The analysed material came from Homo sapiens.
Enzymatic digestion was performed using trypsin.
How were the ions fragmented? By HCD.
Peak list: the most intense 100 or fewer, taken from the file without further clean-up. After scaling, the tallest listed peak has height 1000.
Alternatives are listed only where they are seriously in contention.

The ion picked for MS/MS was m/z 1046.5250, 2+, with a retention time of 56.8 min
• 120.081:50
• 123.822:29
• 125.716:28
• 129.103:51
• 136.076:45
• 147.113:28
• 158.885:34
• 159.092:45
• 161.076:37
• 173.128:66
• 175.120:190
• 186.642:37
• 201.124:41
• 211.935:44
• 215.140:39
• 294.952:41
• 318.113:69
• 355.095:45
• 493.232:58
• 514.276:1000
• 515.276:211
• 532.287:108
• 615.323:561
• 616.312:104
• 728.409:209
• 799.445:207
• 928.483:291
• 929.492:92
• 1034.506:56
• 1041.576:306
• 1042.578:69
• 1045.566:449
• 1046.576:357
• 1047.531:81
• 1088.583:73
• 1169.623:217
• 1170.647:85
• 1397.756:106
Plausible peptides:
- GMEYTLDLQLEALTPQGGR (99%)
Elemental formula: C90H146N24O31S; Calculated mass: 2091.0307 Da; Precursor error: +2.3 ppm; Share of listed intensity explained: 67%; Observed mass: 2091.035 Da
Peaks accounted for:
- 136.076: imm(Y)
- 161.076: a_2
- 175.120: y_1
- 215.140: int TL
- 318.113: b_3
- 493.232: int YTLD
- 514.276: y_5
- 515.276: y_5 M+1
- 615.323: y_6
- 728.409: y_7
- 799.445: y_8
- 928.483: y_9
- 929.492: y_9 M+1
- 1041.576: y_10
- 1042.578: y_10 M+1
- 1169.623: y_11
- 1397.756: y_13